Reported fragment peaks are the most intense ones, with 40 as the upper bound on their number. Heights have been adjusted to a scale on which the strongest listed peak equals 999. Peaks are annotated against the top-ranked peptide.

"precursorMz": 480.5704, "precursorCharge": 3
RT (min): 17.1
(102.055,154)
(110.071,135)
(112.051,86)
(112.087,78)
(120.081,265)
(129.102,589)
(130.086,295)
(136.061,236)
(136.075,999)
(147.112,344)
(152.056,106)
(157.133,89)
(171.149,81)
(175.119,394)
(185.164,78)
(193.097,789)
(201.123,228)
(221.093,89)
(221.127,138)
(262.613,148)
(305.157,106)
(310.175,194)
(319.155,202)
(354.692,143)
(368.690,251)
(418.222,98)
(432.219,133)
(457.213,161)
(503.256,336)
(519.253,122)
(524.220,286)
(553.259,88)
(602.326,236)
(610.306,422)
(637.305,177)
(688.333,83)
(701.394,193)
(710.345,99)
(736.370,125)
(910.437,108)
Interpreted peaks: 147.112 -> y1; 310.175 -> y2; 553.259 -> y4; 610.306 -> y10++; 221.093 -> b2; 129.102 -> y1-H2O; 130.086 -> y1-NH3; 193.097 -> a2; 457.213 -> int(GQRD); 102.055 -> Imm-E; 112.087 -> Imm-R-NH3; 136.075 -> Imm-Y
Leading candidate: GYGQRDPLNEYK
ID confidence: 90%
Chemical formula: C63H94N18O21
Precursor error: +3.7 ppm
From protein: Protein translocase subunit SecA (secA, B8H392)
Residues: 804-815
Protein's organism: Caulobacter vibrioides
Order taken from the database: G1-Y2, G3-L8, N9-E10
Probably co-isolated: DDRHLVVVAAADR/3 at m/z 479.59, with 175.119 -> y1; 432.219 -> y4; 503.256 -> y5; 524.220 -> b4; 602.326 -> y6; 637.305 -> b5; 701.394 -> y7; 736.370 -> b6

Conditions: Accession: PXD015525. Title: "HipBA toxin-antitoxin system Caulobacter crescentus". The origin of the sample is Caulobacter vibrioides NA1000. Sample conditions: strain: NA1000; material: cells; genotype: wild type; time: exponential phase; medium: PYE; extract: SCX fraction, IMAC phosphopeptide enrichment. The protease here was trypsin. Mass spectrometer Q Exactive, fragmentation HCD.